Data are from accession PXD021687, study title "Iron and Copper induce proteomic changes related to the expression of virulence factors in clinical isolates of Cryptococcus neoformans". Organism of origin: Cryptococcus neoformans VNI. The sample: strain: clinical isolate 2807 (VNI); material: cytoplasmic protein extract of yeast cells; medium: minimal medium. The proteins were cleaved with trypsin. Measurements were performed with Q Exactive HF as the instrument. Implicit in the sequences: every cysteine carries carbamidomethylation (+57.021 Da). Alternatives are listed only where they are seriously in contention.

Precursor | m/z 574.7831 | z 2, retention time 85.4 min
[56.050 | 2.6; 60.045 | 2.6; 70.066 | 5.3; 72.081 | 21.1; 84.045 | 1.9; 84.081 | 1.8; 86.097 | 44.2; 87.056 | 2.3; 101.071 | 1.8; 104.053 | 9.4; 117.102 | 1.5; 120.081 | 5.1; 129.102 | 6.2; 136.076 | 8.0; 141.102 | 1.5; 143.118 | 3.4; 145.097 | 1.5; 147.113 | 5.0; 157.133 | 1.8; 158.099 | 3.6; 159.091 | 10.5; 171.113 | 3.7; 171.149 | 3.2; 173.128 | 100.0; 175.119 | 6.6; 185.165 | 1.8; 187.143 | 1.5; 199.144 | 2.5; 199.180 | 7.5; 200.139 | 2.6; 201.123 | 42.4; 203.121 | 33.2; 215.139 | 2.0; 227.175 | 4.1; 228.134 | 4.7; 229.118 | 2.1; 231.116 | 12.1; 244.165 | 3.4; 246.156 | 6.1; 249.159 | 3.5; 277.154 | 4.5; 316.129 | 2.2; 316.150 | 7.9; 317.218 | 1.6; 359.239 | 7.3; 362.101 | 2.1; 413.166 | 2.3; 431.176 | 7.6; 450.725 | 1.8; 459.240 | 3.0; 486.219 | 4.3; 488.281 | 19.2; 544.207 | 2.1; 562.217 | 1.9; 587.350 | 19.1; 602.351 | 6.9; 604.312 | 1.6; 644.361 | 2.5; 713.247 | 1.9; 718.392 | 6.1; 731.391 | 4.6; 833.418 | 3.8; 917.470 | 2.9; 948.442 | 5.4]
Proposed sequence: SLDDMVELAR
Posterior probability: 99%
Mods: none | Molecular formula: C47H81N13O18S | Monoisotopic mass: 1147.5543 Da | Precursor mass error: -2.3 ppm | From protein: Phosphomethylpyrimidine kinase (CNAG_03592, J9VW12) | Location: 164-173 | Taxon: Cryptococcus neoformans | Neutral mass: 1147.552 Da | Order not shown by the fragments: S1-L2
Fragment annotation: {"a1": 60.045, "immonium V": 72.081, "immonium E-18": 84.045, "immonium L/I": 86.097, "immonium M": 104.053, "a2": 173.128, "y1": 175.119, "b2": 201.123, "internal-MV-28": 203.121, "internal-LD": 229.118, "internal-MV": 231.116, "y2": 246.156, "b3": 316.150, "y3": 359.239, "internal-DDM": 362.101, "b4-18": 413.166, "b4": 431.176, "y4": 488.281, "b5-18": 544.207, "b5": 562.217, "y5": 587.350, "y6": 718.392, "y7": 833.418, "y8": 948.442}